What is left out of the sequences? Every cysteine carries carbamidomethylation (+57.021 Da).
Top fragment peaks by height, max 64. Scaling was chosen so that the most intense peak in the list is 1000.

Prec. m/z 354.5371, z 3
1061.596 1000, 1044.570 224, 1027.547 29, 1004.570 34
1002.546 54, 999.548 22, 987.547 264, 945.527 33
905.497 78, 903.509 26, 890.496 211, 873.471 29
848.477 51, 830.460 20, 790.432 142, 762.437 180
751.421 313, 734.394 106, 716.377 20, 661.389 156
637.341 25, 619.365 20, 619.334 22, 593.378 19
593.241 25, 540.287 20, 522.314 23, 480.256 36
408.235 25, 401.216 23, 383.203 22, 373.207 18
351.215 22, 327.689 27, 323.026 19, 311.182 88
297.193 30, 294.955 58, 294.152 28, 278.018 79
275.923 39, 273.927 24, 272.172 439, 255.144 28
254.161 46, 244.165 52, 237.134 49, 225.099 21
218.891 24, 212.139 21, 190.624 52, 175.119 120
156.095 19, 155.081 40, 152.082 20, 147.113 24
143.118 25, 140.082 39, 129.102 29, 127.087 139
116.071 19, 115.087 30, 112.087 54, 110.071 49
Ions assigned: 175.119: y1 +R, 272.172: y2 +P, 401.216: y3 +E, 327.689: y5++ +PR, 751.421: y6 +P, 1004.570: y8 +PR, 155.081: b2 +GP, 311.182: b3 +R, 156.095: b3++, 408.235: b4 +P, 661.389: b6 +PR, 790.432: b7 +E, 254.161: y2-H2O, 255.144: y2-NH3, 383.203: y3-H2O, 540.287: y4-NH3, 637.341: y5-NH3, 734.394: y6-NH3, 890.496: y7-NH3, 987.547: y8-NH3, 127.087: a2, 762.437: a7, 1061.596: p, 351.215: int PRP, 480.256: int PPRE, 112.087: imm. R-NH3
Putative peptide: GPRPPREPR
Match confidence: 99%
Modifications: none
Molecular formula: C45H76N18O12
Bonds covered: 7 of 8
Neutral mass: 1060.589 Da

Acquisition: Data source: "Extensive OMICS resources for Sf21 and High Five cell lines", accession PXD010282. Organisms in this study: Spodoptera frugiperda and Trichoplusia ni. The sample: strain: Sf21; material: cells; extract: tryptic peptides, high pH reversed-phase prefractionated; method: MaxQuant Andromeda peak list, HCD FTMS. Proteolysis: trypsin. Fragment m/z values are singly charged equivalents where a charge could be assigned, and as recorded otherwise.